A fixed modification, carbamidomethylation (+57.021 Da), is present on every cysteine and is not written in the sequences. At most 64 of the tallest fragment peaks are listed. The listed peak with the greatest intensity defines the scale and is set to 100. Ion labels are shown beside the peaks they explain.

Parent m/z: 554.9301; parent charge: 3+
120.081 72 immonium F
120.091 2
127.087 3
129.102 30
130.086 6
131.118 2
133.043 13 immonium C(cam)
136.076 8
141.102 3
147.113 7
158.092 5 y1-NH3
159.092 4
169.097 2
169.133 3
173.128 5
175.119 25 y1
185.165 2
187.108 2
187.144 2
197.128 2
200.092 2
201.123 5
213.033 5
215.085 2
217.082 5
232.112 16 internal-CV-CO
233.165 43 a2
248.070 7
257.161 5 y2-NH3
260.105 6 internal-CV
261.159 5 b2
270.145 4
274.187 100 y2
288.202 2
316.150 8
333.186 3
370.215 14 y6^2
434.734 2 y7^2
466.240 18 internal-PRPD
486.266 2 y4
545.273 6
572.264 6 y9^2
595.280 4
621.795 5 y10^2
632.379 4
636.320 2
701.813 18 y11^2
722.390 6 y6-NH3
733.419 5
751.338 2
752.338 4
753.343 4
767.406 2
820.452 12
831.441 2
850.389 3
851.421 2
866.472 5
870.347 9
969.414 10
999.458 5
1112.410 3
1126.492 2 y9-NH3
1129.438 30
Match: FICVCDEPRPDVR
How sure: high, 99%
Modified residues: only the fixed ones; Theoretical neutral mass: 1661.7654 Da; Precursor error: +1.8 ppm; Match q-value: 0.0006; Protein match: K Homology domain-containing protein (DPMN_174096, A0A9D4E5M6); Residues: 399-411; Order not fixed by the main ion series: F1-I2, C5-D6, P8-R9, P10-D11

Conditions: The sample derives from Dreissena polymorpha. Digestion enzyme: trypsin. Acquisition instrument: Q Exactive HF.